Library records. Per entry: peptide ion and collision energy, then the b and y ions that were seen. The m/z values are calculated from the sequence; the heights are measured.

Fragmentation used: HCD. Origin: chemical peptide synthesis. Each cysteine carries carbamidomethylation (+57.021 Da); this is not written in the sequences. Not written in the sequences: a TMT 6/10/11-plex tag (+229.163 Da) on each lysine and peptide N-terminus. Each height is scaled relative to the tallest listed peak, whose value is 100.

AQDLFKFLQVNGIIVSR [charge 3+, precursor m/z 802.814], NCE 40
175.119	100	y1
262.151	14	y2
301.207	29	b1
361.219	16	y3
429.266	20	b2
474.303	16	y4
544.293	96	b3
581.355	43	b6++
654.889	36	b7++
657.377	25	b4
711.431	34	b8++
758.452	41	y7
775.461	57	b9++
801.998	14	y12++
804.445	18	b5
824.995	18	b10++
857.520	39	y8
875.532	14	y13++
882.016	29	b11++
910.527	64	b12++
932.075	27	y14++
967.069	14	b13++
985.579	46	y9
1098.663	30	y10
1116.661	21	b16++
1245.731	36	y11

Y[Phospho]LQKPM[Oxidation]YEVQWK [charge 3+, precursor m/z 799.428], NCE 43
376.276	100	y1
473.200	82	b1
536.304	56	b4++
562.355	83	y2
584.830	11	b5++
586.284	27	b2
658.348	3	b6++
690.414	41	y3
714.343	43	b3
789.482	27	y4
804.401	2	b8++
918.525	11	y5
1071.600	8	b4
1081.588	9	y6
1325.676	2	y8

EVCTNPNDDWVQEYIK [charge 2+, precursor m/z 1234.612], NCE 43
359.213	100	b1
376.276	64	y1
458.281	45	b2
489.360	23	y2
618.312	41	b3
652.423	29	y3
719.360	22	b4
781.466	17	y4
833.402	46	b5
909.524	12	y5
930.455	5	b6
1008.593	7	y6
1159.525	5	b8
1194.672	4	y7
1274.552	15	b9

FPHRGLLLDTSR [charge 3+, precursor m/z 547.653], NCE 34
175.119	29	y1
262.151	3	y2
306.179	4	b3++
363.199	74	y3
377.239	27	b1
384.229	20	b4++
412.740	3	b5++
469.282	4	b6++
478.226	8	y4
515.804	4	y9++
525.824	14	b7++
582.366	10	b8++
591.310	12	y5
611.350	7	b3
632.860	31	y11++
639.880	100	b9++
690.404	9	b10++
704.394	10	y6
733.919	10	b11++
817.478	3	y7
874.499	21	y8
1050.641	1	b7

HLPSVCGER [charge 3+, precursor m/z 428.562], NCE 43
175.119	36	y1
184.118	5	b1++
240.660	1	b2++
304.162	16	y2
361.183	11	y3
367.229	100	b1
480.313	36	b2
521.214	21	y4
620.282	9	y5
664.398	2	b4
707.314	18	y6
804.367	5	y7